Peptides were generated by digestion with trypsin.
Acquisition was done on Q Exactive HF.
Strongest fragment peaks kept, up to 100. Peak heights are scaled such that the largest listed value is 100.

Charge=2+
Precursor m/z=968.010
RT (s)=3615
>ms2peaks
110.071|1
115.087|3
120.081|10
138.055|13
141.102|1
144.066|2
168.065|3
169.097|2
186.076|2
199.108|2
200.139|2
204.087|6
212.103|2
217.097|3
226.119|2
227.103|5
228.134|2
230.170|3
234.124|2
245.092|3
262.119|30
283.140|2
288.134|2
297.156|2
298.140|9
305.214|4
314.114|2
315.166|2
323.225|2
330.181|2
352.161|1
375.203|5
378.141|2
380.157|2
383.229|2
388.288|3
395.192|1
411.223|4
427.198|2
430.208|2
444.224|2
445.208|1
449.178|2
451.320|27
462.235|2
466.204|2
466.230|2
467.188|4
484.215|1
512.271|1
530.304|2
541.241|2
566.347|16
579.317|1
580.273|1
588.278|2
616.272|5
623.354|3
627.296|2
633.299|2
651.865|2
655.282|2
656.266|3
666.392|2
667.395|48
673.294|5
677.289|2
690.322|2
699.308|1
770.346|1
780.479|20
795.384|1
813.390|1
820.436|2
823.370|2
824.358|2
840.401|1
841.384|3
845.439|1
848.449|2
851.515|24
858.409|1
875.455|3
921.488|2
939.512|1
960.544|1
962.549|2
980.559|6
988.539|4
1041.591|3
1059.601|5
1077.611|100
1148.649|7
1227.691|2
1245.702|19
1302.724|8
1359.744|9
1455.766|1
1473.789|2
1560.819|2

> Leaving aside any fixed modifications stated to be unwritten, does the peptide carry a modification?
Yes, record a TMTpro tag on K16.

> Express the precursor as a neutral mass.
Multiplying (m/z − 1.00728) by 2 gives a neutral mass of 1934.005 Da.

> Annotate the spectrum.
{"1077.61": "y7+", "667.40": "y3+", "262.12": "b2+", "451.32": "y1+", "851.52": "y5+", "780.48": "y4+", "1245.70": "y9+", "566.35": "y2+", "120.08": "Imm-F", "298.14": "internal-APE", "1359.74": "y11+", "1302.72": "y10+", "1148.65": "y8+", "980.56": "y6+", "673.29": "b7-NH3+", "1059.60": "y7-H2O+", "616.27": "b6-NH3+", "375.20": "b3+", "227.10": "internal-PE", "411.22": "internal-PEAI", "305.21": "whole tag", "841.38": "b9-NH3+", "245.09": "b2-NH3+", "623.35": "y9++", "1560.82": "y13+", "1473.79": "y12+", "234.12": "a2+", "627.30": "internal-PEAITD", "466.23": "internal-PAPEA", "283.14": "internal-GGPA", "200.14": "internal-NI-CO", "212.10": "internal-GGP", "169.10": "internal-PA", "315.17": "internal-NIS", "462.24": "b4+", "199.11": "internal-PE-CO", "1227.69": "y9-H2O+", "228.13": "internal-NI", "297.16": "internal-NIS-H2O", "962.55": "y6-H2O+", "633.30": "b6+", "651.87": "y10++", "690.32": "b7+", "444.22": "b4-H2O+", "226.12": "internal-GPA", "840.40": "b9-H2O+", "445.21": "b4-NH3+", "395.19": "internal-PAPE", "579.32": "internal-PAPEAI", "1455.77": "y12-H2O+", "858.41": "b9+", "770.35": "b8-NH3+", "141.10": "internal-PA-CO", "512.27": "internal-PEAIT"}

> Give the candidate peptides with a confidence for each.
FNISNGGPAPEAITDK(+304.21)
Est. probability: 0.99

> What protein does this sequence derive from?
Phosphoglucomutase-1 (Pgm1, P38652), residues 131 to 146.

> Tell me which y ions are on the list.
y1, y2, y3, y4, y5, y6, y7, y8, y9, y10, y11, y12 and y13.

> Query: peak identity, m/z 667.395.
The peak at m/z 667.395 is y3+: the last 3 residues (TDK), charge 1+.

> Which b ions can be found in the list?
b2, b3, b4, b6, b7 and b9.